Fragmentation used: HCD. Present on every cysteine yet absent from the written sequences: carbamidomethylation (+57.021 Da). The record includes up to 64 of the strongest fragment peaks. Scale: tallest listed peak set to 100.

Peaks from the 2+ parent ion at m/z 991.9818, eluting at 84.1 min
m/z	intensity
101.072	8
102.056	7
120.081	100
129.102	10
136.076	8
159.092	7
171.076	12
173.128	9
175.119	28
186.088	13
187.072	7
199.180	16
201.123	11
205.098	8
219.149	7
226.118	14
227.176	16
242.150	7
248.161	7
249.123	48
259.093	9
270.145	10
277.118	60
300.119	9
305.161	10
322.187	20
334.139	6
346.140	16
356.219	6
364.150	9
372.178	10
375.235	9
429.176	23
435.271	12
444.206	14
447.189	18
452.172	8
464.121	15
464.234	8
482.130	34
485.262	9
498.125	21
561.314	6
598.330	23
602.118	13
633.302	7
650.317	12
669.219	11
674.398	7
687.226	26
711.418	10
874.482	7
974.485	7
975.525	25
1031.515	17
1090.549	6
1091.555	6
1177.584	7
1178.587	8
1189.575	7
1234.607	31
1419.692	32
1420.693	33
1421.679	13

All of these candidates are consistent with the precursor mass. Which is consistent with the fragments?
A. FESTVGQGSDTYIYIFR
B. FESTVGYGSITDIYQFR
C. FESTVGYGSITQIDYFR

A = FESTVGQGSDTYIYIFR. In terms of matched b and y ions, the counts are 13 for A, 5 for B and 5 for C.

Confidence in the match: very strong, 99%
Peaks accounted for:
m/z 120.081: Imm-F
m/z 277.118: b2
m/z 249.123: a2
m/z 1420.693: y12+i
m/z 1419.692: y12
m/z 1234.607: y10
m/z 175.119: y1
m/z 975.525: y7
m/z 598.330: y4
m/z 322.187: y2
m/z 447.189: b4-H2O
m/z 346.140: b3-H2O
m/z 186.088: int GQ
m/z 435.271: y3
m/z 201.123: int TV
m/z 305.161: y2-NH3
m/z 711.418: y5
m/z 173.128: int TV-CO
m/z 364.150: b3
m/z 101.072: Imm-Q
m/z 136.076: Imm-Y
m/z 1178.587: y9+i
m/z 102.056: Imm-E
m/z 1177.584: y9
m/z 874.482: y6
m/z 1091.555: y8+i
m/z 1090.549: y8